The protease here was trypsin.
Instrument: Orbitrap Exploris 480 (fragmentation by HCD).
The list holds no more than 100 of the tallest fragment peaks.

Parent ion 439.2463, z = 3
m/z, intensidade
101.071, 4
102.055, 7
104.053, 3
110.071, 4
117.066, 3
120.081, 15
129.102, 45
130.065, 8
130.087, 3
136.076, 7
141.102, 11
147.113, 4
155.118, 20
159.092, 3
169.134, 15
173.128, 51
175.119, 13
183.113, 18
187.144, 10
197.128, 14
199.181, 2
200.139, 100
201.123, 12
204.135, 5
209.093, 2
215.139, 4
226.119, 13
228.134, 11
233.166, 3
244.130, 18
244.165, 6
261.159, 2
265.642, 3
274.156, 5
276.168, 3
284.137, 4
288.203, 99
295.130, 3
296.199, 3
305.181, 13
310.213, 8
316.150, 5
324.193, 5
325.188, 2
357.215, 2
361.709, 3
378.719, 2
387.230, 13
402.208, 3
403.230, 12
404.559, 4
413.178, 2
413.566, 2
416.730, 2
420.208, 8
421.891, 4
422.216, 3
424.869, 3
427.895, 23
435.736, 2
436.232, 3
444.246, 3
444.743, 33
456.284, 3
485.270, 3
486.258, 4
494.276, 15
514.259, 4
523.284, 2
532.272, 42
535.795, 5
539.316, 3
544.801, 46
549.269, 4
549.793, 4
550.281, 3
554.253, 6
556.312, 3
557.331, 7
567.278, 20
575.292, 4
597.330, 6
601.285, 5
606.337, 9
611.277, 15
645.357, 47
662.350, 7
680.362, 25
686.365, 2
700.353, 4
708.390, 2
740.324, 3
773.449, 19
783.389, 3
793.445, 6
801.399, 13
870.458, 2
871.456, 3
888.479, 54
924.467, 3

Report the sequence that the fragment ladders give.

Precursor at m/z 439.2463 and 3+, hence neutral mass 1314.717 Da.

y series, read from the C-terminus, beginning at water plus a proton (19.018):
y1 175.119: +156.101 = R
y2 288.203: +113.084 = L/I
y3 403.230: +115.027 = D
y4 532.272: +129.042 = E
y5 645.357: +113.085 = L/I
y6 773.449: +128.092 = K
y7 888.479: +115.030 = D
From the end of the y ladder to the whole peptide (MH+): 427.25 = a gap of unknown composition

The steps fix [gap 427.25]DKLEDLR, where a mass stands for residues that they leave open. L is written for L/I.

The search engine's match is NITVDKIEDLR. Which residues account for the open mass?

427.25 Da is NITV, whose residues add up to 427.243.
The peptide's calculated mass is 1314.714 Da.

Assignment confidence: very strong
Explained peaks: y1 at 175.119; y2 at 288.203; y3 at 403.230; y4 at 532.272; y5 at 645.357; y6 at 773.449; y6^2+ at 387.230; y7 at 888.479; y7^2+ at 444.743; y8^2+ at 494.276; y9^2+ at 544.801; b2 at 228.134; y4-H2O at 514.259; y6-NH3^2+ at 378.719; y7-NH3 at 871.456; y7-H2O^2+ at 435.736; y7-NH3^2+ at 436.232; y8-H2O^2+ at 485.270; y9-H2O^2+ at 535.795; a2 at 200.139; TV-CO internal at 173.128; TV-H2O internal at 183.113; IT-CO internal at 187.144; IT-H2O internal at 197.128; TV internal at 201.123; IT internal at 215.139; DK internal at 244.130; TVD internal at 316.150; DKI internal at 357.215; TVDK internal at 444.246; VDKI internal at 456.284; DKIE internal at 486.258; imm(E) at 102.055